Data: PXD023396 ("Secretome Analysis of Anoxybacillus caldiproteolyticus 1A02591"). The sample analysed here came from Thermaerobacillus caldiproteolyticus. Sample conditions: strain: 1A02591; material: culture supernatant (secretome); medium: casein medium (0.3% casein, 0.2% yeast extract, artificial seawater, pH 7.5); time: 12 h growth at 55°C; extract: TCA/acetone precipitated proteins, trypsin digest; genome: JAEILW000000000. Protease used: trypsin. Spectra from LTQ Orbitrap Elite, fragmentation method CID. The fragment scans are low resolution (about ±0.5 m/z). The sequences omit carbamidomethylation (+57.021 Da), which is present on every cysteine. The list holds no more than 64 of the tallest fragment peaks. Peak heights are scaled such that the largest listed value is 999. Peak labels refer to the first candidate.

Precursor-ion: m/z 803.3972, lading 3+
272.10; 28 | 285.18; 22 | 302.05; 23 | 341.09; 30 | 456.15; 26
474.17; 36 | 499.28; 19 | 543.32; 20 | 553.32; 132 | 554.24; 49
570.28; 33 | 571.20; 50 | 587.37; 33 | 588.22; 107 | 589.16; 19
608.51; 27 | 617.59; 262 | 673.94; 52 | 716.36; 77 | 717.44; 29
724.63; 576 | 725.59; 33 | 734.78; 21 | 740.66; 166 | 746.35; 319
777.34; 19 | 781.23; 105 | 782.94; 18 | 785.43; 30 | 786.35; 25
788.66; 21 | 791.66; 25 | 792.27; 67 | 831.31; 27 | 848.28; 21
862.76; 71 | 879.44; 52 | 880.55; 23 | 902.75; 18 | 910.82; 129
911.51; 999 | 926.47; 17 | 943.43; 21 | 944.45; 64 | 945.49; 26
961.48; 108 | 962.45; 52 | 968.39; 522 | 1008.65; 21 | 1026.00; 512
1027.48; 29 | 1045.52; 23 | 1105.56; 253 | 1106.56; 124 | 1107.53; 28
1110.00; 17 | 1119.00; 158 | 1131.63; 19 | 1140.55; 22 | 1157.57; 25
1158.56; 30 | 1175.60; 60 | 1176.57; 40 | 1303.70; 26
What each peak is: y12^2+ at 724.63 | y16^2+ at 968.39 | y17^2+ at 1026.00 | y18^3+ at 746.35 | y10^2+ at 617.59 | y9 at 1105.56 | y18^2+ at 1119.00 | y9^2+ at 553.32 | y15^2+ at 910.82 | y9 isotope at 1106.56 | b8 at 961.48 | b5 at 588.22 | y13^2+ at 781.23 | y6 at 716.36 | b8-NH3 at 944.45 | b10 at 1175.60 | b8 isotope at 962.45 | y7 at 879.44 | y11^2+ at 673.94 | b5-NH3 at 571.20 | b10 isotope at 1176.57 | b4 at 474.17 | y5 at 587.37 | b3-H2O at 341.09 | b10-NH3 at 1158.56 | y6 isotope at 717.44 | b7-NH3 at 831.31 | b8-NH3 isotope at 945.49 | b11 at 1303.70 | b4-H2O at 456.15 | b10-H2O at 1157.57 | b9-NH3 at 1045.52 | y7 isotope at 880.55 | b8-H2O at 943.43 | y8 at 1008.65 | b7 at 848.28 | b5 isotope at 589.16
Best hit: GDWDNPYITLKPEYEAQQIK, confident
Modifications: none; Calculated mass: 2407.1696 Da; Explained intensity: 69%; Bonds covered: 13 of 19; Species: Thermaerobacillus caldiproteolyticus; Observed mass: 2407.170 Da